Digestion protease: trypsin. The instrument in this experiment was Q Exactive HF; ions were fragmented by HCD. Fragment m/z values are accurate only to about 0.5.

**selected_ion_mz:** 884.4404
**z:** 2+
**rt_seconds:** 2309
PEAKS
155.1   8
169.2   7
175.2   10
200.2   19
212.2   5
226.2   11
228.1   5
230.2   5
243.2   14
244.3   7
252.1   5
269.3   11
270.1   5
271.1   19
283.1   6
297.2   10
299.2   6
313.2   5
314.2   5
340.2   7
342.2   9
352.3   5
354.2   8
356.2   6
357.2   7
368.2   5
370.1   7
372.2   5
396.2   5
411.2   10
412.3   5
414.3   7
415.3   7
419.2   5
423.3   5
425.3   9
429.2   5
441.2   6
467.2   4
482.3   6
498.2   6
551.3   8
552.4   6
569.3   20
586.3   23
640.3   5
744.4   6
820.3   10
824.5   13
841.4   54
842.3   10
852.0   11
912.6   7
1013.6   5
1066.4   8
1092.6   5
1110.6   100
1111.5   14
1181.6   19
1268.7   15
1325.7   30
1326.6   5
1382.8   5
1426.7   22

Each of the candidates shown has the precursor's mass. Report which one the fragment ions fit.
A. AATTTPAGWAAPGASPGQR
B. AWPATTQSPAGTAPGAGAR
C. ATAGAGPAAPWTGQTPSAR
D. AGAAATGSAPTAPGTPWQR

D

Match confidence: confident
Fragment matches: 175.2 y1, 200.2 b3, 243.2 a4, 271.1 b4, 314.2 a5, 342.2 b5, 415.3 a6, 425.3 b6-H2O, 482.3 b7-H2O, 569.3 b8-H2O or y4-NH3, 586.3 y4, 640.3 b9-H2O, 744.4 y6, 820.3 y17^2, 824.5 y7-NH3, 841.4 y7, 842.3 y7 M+1, 912.6 y8, 1013.6 y9, 1092.6 y10-H2O, 1110.6 y10, 1111.5 y10 M+1, 1181.6 y11, 1268.7 y12, 1325.7 y13, 1326.6 y13 M+1, 1426.7 y14